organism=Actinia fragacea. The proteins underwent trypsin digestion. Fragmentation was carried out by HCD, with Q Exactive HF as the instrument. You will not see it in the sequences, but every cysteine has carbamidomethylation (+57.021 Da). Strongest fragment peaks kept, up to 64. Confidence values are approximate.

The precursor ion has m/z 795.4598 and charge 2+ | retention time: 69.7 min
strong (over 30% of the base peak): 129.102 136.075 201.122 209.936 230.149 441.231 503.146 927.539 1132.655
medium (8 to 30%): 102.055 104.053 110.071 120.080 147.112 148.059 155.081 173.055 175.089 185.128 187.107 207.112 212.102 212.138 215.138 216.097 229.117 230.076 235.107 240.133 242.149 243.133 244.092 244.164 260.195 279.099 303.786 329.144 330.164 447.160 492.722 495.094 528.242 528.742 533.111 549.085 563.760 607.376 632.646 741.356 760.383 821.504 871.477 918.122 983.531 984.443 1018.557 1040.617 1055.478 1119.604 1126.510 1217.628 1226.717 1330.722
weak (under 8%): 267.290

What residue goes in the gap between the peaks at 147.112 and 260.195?
A residue mass of 113.084, that of leucine or isoleucine (L/I), matches the observed gap of 113.083.

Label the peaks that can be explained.
147.11  y1
260.20  y2
607.38  y5
821.50  y7
1132.66  y10
229.12  b2
330.16  b3
983.53  b9
1217.63  b11
1330.72  b12
129.10  y1-H2O
441.23  b4-NH3
201.12  a2
136.08  imm. Y

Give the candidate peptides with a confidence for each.
DITKPVDTLYAILK
Assignment confidence: confident

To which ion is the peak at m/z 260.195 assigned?
The ion y2 accounts for m/z 260.195: the last 2 residues (LK), charge 1+.

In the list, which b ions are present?
b2, b3, b9, b11 and b12.

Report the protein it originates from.
RNA helicase (LOC116289777, A0A6P8HAF5, Actinia tenebrosa), residues 169 to 182.